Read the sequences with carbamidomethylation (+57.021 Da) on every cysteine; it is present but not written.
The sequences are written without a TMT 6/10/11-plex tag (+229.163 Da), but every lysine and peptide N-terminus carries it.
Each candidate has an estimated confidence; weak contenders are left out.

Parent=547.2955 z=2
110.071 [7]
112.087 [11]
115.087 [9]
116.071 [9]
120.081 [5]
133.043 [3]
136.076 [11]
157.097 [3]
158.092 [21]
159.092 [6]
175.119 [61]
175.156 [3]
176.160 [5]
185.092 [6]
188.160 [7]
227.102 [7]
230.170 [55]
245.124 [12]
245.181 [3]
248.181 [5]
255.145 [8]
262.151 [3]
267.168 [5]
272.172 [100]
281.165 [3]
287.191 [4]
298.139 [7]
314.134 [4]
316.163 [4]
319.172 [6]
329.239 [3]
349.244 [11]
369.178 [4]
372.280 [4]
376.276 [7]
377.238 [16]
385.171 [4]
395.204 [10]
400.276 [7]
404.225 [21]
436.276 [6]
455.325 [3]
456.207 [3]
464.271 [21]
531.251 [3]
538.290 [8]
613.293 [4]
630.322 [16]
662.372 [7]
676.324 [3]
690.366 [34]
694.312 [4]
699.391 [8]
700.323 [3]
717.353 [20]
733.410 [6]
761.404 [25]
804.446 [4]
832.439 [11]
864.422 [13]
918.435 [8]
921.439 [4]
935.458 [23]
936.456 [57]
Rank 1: FSPEAASR [99%]
Precursor error: -0.2 ppm
Intensity explained: 52%
Bonds covered: 6 of 7
Protein's organism: Homo sapiens
Assigned peaks:
110.071 [7] ?
112.087 [11] immonium R-NH3
115.087 [9] ?
116.071 [9] ?
120.081 [5] immonium F
133.043 [3] ?
136.076 [11] ?
157.097 [3] ?
158.092 [21] y_1-NH3
159.092 [6] ?
175.119 [61] y_1
175.156 [3] ?
176.160 [5] ?
185.092 [6] ?
188.160 [7] ?
227.102 [7] ?
230.170 [55] intact tag
245.124 [12] y_2-NH3
245.181 [3] ?
248.181 [5] ?
255.145 [8] ?
262.151 [3] y_2
267.168 [5] ?
272.172 [100] ?
281.165 [3] ?
287.191 [4] ?
298.139 [7] internal PEA
314.134 [4] internal SPE
316.163 [4] y_3-NH3
319.172 [6] ?
329.239 [3] ?
349.244 [11] a_1
369.178 [4] internal PEAA
372.280 [4] ?
376.276 [7] ?
377.238 [16] b_1
385.171 [4] internal SPEA
395.204 [10] ?
400.276 [7] ?
404.225 [21] y_4
436.276 [6] a_2
455.325 [3] ?
456.207 [3] internal PEAAS
464.271 [21] b_2
531.251 [3] ?
538.290 [8] precursor-H2O 2+
613.293 [4] y_6-NH3
630.322 [16] y_6
662.372 [7] a_4
676.324 [3] ?
690.366 [34] b_4
694.312 [4] ?
699.391 [8] ?
700.323 [3] y_7-NH3
717.353 [20] y_7
733.410 [6] a_5
761.404 [25] b_5
804.446 [4] a_6
832.439 [11] b_6
864.422 [13] ?
918.435 [8] ?
921.439 [4] ?
935.458 [23] ?
936.456 [57] ?

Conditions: Sample origin: Homo sapiens. The proteins underwent trypsin digestion. The fragmentation method was HCD.